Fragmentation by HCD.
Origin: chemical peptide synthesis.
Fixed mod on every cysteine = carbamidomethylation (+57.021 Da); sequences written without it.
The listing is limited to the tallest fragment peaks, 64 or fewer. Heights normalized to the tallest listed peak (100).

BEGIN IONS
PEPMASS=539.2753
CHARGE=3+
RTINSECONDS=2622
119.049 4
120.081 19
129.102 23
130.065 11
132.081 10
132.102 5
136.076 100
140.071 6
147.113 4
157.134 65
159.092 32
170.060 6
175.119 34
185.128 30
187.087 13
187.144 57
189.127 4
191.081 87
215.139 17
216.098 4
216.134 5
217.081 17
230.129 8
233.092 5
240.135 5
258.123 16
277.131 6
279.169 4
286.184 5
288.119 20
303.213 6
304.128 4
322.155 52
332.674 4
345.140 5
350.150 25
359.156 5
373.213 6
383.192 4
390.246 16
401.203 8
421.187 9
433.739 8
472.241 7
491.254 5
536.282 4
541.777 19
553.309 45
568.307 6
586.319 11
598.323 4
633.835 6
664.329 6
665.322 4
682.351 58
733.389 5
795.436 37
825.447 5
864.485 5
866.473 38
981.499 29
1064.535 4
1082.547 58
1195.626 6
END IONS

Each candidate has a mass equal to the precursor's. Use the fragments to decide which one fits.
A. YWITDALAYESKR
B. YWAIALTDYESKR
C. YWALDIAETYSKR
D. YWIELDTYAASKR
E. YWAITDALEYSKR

Candidate E.

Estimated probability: 0.99
Fragment assignments: 136.08 Imm-Y, 157.13 internal AI-CO, 159.09 Imm-W, 175.12 y1, 185.13 internal AI, 187.14 internal IT-CO, 215.14 internal IT, 216.13 internal SK, 217.08 internal TD, 230.13 internal WA-CO, 258.12 internal WA, 286.18 y2-NH3, 288.12 internal TDA, 303.21 y2, 322.16 a2, 332.67 y5-H2O++, 350.15 b2, 390.25 y3, 401.20 internal AITD, 421.19 b3, 433.74 y7++, 491.25 y8++, 536.28 y4-NH3, 541.78 y9++, 553.31 y4, 598.32 y10++, 633.84 y11++, 665.32 y5-NH3, 682.35 y5, 795.44 y6, 866.47 y7, 981.50 y8, 1064.54 y9-H2O, 1082.55 y9, 1195.63 y10